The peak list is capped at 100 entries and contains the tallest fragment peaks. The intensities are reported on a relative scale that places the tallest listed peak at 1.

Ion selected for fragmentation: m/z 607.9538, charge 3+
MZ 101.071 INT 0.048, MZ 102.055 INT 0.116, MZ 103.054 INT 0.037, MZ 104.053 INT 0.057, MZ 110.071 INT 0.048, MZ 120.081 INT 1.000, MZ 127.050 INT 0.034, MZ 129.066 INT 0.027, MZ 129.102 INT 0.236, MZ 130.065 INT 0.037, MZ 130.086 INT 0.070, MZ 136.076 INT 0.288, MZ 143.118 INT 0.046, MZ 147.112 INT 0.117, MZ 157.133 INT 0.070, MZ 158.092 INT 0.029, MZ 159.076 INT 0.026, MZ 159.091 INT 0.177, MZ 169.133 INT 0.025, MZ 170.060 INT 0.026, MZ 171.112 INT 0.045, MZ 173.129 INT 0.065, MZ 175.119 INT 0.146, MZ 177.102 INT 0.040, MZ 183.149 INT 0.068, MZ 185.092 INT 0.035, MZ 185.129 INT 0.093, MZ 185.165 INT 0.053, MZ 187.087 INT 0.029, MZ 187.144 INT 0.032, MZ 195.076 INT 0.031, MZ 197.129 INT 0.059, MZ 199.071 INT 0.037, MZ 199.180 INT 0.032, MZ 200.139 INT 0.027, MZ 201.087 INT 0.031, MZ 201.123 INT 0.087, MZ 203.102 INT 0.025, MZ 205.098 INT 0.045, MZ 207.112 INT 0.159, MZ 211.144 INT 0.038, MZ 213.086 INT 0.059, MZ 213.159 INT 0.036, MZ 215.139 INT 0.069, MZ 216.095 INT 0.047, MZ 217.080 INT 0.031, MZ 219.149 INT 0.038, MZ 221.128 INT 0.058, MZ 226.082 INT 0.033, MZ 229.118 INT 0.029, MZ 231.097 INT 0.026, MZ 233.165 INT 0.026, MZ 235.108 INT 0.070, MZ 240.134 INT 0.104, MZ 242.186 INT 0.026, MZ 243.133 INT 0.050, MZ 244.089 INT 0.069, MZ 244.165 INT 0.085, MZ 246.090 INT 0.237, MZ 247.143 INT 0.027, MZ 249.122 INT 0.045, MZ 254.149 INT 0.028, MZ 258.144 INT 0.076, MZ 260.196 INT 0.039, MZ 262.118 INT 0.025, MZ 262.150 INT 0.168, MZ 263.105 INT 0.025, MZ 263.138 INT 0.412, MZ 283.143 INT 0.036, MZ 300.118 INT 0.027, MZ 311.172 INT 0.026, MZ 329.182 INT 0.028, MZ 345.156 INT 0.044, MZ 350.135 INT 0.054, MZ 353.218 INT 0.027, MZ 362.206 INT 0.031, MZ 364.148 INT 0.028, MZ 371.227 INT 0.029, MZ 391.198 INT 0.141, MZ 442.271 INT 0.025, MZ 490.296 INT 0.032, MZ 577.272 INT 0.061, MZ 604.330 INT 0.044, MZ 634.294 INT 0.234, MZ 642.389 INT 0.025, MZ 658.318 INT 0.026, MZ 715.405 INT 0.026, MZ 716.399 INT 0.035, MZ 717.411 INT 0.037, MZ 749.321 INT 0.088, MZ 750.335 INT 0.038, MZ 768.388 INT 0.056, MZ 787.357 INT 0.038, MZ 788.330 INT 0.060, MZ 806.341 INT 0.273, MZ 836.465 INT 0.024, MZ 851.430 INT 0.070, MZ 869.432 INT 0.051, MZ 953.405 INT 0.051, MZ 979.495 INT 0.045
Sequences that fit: {"KIYFSETFGDGWESR": 0.99}
PTMs: none; Matched intensity: 42%; Backbone bonds with an ion: 10 of 14; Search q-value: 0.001; Cleavage: one end was not made by the enzyme; Residues whose order the peaks leave open: K1-I2, Y3-E6
Peak identities: 120.081 [immonium F]; 136.076 [immonium Y]; 806.341 [y7]; 634.294 [y5]; 159.091 [immonium W]; 262.150 [y2]; 175.119 [y1]; 391.198 [y3]; 102.055 [immonium E]; 749.321 [y6]; 851.430 [b7-H2O]; 577.272 [y4]; 788.330 [y7-H2O]; 768.388 [b6]; 869.432 [b7]; 953.405 [y8]; 158.092 [y1-NH3]; 364.148 [internal FSE]; 311.172 [b5-H2O++]; 242.186 [b2]

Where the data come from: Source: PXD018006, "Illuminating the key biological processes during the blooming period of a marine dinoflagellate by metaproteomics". The sample material stems from Prorocentrum donghaiense. Sample conditions: material: cells (field phytoplankton); setting: coastal sea, dinoflagellate bloom area; extract: tryptic peptides, high-pH reversed-phase fraction. Digested with trypsin. Fragmentation was carried out by HCD, with Q Exactive HF as the instrument.